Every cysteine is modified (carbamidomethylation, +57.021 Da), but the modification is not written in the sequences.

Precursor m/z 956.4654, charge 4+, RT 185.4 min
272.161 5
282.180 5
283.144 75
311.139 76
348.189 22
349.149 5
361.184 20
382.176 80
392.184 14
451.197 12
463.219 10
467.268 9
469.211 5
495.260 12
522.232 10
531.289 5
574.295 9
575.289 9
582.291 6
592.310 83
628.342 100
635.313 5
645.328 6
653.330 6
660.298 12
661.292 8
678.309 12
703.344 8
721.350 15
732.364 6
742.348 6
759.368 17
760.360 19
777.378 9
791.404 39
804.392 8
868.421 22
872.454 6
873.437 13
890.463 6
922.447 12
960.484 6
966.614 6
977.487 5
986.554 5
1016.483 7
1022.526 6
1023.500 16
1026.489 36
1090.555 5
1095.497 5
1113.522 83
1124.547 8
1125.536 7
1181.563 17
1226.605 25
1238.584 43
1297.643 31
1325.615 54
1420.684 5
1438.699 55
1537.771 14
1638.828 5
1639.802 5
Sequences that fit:
1) FNSIMKCDVDIRKDLYAN[+0.9840]TVLSGGTTMYPGIADR: more likely than not, 65%
2) FNSIMKCDVDIRKDLYANTVLSGGTTMYPGIADR as its M+1 isotope: less likely, 10%
3) FN[+0.9840]SIMKCDVDIRKDLYANTVLSGGTTMYPGIADR: less likely, 10%
Fragment annotation, assuming the first: 628.342 -> y6; 1438.699 -> y14; 1325.615 -> y13; 1238.584 -> y12; 791.404 -> y7; 348.189 -> int LYA; 868.421 -> y17-H2O^2+; 361.184 -> y3; 1181.563 -> y11; 1023.500 -> y9; 392.184 -> int DLY; 1537.771 -> y15; 922.447 -> y8; 463.219 -> int DLYA; 1124.547 -> y10; 1638.828 -> y16; 531.289 -> y5; 1095.497 -> b9; 1420.684 -> y14-H2O; 349.149 -> b3

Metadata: Taxon: Homo sapiens. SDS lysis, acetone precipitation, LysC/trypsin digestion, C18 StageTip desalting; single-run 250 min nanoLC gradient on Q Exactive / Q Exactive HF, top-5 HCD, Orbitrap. Precursors were fragmented using HCD.